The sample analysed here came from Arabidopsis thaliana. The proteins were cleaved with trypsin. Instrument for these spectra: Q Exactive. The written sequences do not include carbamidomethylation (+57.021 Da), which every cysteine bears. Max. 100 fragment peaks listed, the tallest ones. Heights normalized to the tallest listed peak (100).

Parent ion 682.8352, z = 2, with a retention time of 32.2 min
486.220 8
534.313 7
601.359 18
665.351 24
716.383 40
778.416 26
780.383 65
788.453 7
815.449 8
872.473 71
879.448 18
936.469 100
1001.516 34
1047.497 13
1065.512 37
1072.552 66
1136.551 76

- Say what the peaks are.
  486.220 b5, 534.313 y4, 665.351 y5, 716.383 y6-CH4SO, 780.383 y6, 815.449 y7-CH4SO, 872.473 y8-CH4SO, 879.448 y7, 936.469 y8, 1001.516 y9-CH4SO, 1047.497 y9-H2O, 1065.512 y9, 1072.552 y10-CH4SO, 1136.551 y10

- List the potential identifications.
  EVAEGVDMM[Oxidation]IVR
Match probability: 85%
Lower-ranked matches: EVAEGVDM[Oxidation]MIVR - 15%
The doubt is over which residue is modified.

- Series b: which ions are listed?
  b5.

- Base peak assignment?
  m/z 936.469 is identified as y8, representing the last 8 residues (GVDMMIVR), charge 1+.

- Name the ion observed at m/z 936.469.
  The peak at m/z 936.469 belongs to y8, i.e. the last 8 residues (GVDMMIVR), charge 1+.